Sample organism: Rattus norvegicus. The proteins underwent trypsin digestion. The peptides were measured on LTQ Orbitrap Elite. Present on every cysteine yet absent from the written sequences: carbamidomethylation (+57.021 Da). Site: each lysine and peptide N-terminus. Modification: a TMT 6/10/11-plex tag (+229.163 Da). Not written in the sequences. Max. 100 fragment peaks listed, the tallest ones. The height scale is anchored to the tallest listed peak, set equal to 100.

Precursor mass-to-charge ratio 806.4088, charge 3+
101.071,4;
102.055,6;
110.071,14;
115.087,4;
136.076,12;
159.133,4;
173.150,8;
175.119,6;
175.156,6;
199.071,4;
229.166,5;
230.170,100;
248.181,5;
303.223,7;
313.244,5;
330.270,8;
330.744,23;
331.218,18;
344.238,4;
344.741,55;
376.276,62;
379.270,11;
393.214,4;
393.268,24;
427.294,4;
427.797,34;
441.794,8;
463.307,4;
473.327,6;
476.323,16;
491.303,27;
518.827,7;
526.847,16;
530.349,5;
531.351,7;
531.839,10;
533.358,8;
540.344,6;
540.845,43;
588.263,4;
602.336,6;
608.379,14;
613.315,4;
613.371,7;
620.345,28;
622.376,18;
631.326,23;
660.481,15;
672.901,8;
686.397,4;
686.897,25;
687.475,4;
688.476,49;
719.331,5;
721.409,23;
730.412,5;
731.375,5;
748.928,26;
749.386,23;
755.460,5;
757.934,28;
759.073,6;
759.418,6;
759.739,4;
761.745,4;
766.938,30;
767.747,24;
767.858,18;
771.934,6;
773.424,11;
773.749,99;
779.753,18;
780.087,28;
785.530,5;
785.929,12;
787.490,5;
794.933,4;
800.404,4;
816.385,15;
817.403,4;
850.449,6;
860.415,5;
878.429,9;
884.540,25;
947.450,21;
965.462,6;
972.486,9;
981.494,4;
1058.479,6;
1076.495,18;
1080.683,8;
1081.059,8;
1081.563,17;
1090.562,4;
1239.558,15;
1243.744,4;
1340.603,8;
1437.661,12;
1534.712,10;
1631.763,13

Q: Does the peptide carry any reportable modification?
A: Yep: phosphorylation on S9.

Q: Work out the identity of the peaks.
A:
| m/z | ion |
|---|---|
| 102.055 | Imm-E |
| 136.076 | Imm-Y |
| 230.170 | cleaved tag |
| 303.223 | a1+ |
| 331.218 | b1+ |
| 344.741 | b2++ |
| 376.276 | y1+ |
| 393.214 | internal PPPT |
| 393.268 | b3++ |
| 441.794 | b4++ |
| 491.303 | y2+ |
| 531.839 | b6-H2O++ |
| 540.845 | b6++ |
| 588.263 | internal PPTYE |
| 602.336 | y3-H2O+ |
| 613.371 | b7-H2O++ |
| 620.345 | y3+ |
| 622.376 | b7++ |
| 660.481 | a2+ |
| 686.897 | b8++ |
| 688.476 | b2+ |
| 719.331 | y10-H3PO4++ |
| 721.409 | b9-H3PO4++ |
| 731.375 | y4-H2O+ |
| 749.386 | y4+ |
| 767.858 | y11-H3PO4++ |
| 773.749 | parent-H3PO4+++ |
| 785.530 | b3+ |
| 785.929 | b10-H3PO4++ |
| 800.404 | parent-H2O+++ |
| 816.385 | y12-H3PO4++ |
| 850.449 | b11-H3PO4++ |
| 860.415 | y5-H2O+ |
| 878.429 | y5+ |
| 947.450 | y6-H3PO4+ |
| 972.486 | b13-H3PO4++ |
| 1076.495 | y7-H3PO4+ |
| 1080.683 | b6+ |
| 1239.558 | y8-H3PO4+ |
| 1243.744 | b7+ |
| 1340.603 | y9-H3PO4+ |
| 1437.661 | y10-H3PO4+ |
| 1534.712 | y11-H3PO4+ |
| 1631.763 | y12-H3PO4+ |

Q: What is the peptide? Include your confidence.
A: TKPPPTYES[+79.9663]EEEDK
P(correct): 0.99
Other contenders: none in contention